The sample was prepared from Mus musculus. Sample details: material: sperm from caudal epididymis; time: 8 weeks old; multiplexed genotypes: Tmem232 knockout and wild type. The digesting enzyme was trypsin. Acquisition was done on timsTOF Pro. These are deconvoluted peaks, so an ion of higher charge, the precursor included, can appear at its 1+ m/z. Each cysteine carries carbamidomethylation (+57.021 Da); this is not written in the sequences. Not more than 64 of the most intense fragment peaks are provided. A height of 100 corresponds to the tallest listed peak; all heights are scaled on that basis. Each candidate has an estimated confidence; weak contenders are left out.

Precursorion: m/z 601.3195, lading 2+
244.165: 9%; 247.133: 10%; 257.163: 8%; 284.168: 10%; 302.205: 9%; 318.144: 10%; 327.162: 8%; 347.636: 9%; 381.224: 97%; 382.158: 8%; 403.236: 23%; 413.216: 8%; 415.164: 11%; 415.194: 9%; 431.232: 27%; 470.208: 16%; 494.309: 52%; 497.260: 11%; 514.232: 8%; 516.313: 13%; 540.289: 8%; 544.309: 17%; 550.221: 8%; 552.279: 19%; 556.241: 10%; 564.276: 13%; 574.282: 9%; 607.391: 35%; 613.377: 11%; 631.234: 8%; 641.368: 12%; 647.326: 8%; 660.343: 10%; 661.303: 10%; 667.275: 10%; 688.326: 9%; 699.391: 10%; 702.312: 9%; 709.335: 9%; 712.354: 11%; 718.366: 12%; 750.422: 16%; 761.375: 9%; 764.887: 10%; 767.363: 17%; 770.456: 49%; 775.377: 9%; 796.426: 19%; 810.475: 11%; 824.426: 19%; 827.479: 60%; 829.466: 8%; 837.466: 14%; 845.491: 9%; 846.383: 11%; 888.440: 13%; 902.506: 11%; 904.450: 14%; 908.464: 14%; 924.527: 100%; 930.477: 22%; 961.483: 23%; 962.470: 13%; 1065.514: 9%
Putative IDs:
- YNPGYLLPHK (0.98)
Formula: C58H84N14O14
Calculated mass: 1200.6291 Da
Error: -3.9 ppm
Explained intensity: 44%
Bonds covered: 7 of 9
From protein: Plasma alpha-L-fucosidase (Fuca2, Q99KR8)
Protein positions: 275-284
Organism: Mus musculus
Fragment annotation:
244.165: 9% [?]; 247.133: 10% [?]; 257.163: 8% [?]; 284.168: 10% [y2+]; 302.205: 9% [?]; 318.144: 10% [PGY internal]; 327.162: 8% [?]; 347.636: 9% [?]; 381.224: 97% [y3+]; 382.158: 8% [?]; 403.236: 23% [?]; 413.216: 8% [?]; 415.164: 11% [b4-NH3+]; 415.194: 9% [?]; 431.232: 27% [PGYL internal]; 470.208: 16% [?]; 494.309: 52% [y4+]; 497.260: 11% [?]; 514.232: 8% [?]; 516.313: 13% [?]; 540.289: 8% [?]; 544.309: 17% [PGYLL internal]; 550.221: 8% [?]; 552.279: 19% [?]; 556.241: 10% [?]; 564.276: 13% [?]; 574.282: 9% [?]; 607.391: 35% [y5+]; 613.377: 11% [?]; 631.234: 8% [?]; 641.368: 12% [PGYLLP internal]; 647.326: 8% [?]; 660.343: 10% [?]; 661.303: 10% [?]; 667.275: 10% [?]; 688.326: 9% [?]; 699.391: 10% [?]; 702.312: 9% [?]; 709.335: 9% [?]; 712.354: 11% [?]; 718.366: 12% [?]; 750.422: 16% [?]; 761.375: 9% [?]; 764.887: 10% [?]; 767.363: 17% [?]; 770.456: 49% [y6+]; 775.377: 9% [?]; 796.426: 19% [?]; 810.475: 11% [?]; 824.426: 19% [?]; 827.479: 60% [y7+]; 829.466: 8% [?]; 837.466: 14% [?]; 845.491: 9% [?]; 846.383: 11% [?]; 888.440: 13% [?]; 902.506: 11% [?]; 904.450: 14% [?]; 908.464: 14% [?]; 924.527: 100% [y8+]; 930.477: 22% [?]; 961.483: 23% [?]; 962.470: 13% [?]; 1065.514: 9% [?]